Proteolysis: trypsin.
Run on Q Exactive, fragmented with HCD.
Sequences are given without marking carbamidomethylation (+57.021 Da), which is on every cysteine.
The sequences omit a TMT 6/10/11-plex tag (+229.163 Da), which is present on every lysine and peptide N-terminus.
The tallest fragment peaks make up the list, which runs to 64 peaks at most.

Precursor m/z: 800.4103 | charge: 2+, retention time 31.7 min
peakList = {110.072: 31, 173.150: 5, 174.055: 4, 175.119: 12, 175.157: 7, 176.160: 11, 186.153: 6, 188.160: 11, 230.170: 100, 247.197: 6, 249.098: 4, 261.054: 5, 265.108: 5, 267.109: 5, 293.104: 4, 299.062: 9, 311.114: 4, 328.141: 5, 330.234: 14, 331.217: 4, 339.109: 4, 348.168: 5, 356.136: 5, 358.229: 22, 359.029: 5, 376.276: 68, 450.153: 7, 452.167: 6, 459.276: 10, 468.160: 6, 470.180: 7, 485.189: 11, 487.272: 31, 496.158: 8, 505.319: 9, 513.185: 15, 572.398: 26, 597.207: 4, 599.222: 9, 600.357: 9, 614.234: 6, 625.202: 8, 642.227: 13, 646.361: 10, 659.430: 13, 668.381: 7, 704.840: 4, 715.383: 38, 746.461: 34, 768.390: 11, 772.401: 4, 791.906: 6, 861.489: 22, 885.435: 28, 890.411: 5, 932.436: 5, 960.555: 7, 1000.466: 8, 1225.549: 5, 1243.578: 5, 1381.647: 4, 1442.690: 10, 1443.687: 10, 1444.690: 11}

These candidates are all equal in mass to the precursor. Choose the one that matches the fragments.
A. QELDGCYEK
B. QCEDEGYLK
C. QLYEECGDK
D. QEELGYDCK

A, QELDGCYEK. In terms of matched b and y ions, the counts are 11 for A, 2 for B, 2 for C and 3 for D.

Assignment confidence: almost certain, 99%
Ion assignments:
- y1, 376.276
- y2, 505.319
- y3, 668.381
- y5, 885.435
- y6, 1000.466
- b1, 358.229
- b2, 487.272
- b3, 600.357
- b4, 715.383
- b5, 772.401
- b6, 932.436
- a1, 330.234
- a2, 459.276
- tag ion, 230.170